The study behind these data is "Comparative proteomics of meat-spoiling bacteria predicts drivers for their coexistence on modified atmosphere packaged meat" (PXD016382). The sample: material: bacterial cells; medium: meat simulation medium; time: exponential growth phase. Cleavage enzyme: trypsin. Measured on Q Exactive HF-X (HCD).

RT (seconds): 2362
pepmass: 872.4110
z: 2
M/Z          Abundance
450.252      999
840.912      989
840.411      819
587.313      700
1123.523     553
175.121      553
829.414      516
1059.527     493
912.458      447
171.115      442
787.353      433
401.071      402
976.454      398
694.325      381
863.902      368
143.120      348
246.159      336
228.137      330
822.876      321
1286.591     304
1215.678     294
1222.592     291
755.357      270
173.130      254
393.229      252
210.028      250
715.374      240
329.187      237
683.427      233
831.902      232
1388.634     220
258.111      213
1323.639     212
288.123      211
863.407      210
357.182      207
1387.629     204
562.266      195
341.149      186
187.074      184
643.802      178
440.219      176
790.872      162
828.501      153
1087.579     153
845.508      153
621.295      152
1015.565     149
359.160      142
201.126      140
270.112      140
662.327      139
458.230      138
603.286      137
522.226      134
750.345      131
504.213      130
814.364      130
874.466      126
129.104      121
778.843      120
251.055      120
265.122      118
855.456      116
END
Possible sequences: {"VAGETYFM[Oxidation]NQHGFAR": "secure, 99%"}
Modified residues: oxidation on M8 | Monoisotopic mass: 1742.7835 Da | Mass error: +13.7 ppm | Backbone bonds with an ion: 14 of 14 | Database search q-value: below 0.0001 | Order not shown by the fragments: none
Labelled peaks: y4 (450.252); parent-CH4SO++ iso1 (840.912); parent-CH4SO++ (840.411); y5 (587.313); y9 (1123.523); y1 (175.121); y7 (829.414); y9-CH4SO (1059.527); y8-CH4SO (912.458); b2 (171.115); y13++ (787.353); y8 (976.454); y11++ (694.325); parent-NH3++ (863.902); a2 (143.120); y2 (246.159); b3 (228.137); y14++ (822.876); y10 (1286.591); y10-CH4SO (1222.592); y13-CH4SO++ (755.357); y3 (393.229); y6 (715.374); a4 (329.187); y11 iso1 (1388.634); int AGE (258.111); y11-CH4SO (1323.639); int GET (288.123); parent-H2O++ (863.407); b4 (357.182); y11 (1387.629); y9++ (562.266); int GE (187.074); y10++ (643.802); b5-H2O (440.219); y14-CH4SO++ (790.872); b6 (621.295); int AGET (359.160); int GET-H2O (270.112); y11-CH4SO++ (662.327); b5 (458.230); b6-H2O (603.286); y14-NH3++ (814.364); y13-NH3++ (778.843); int TY (265.122)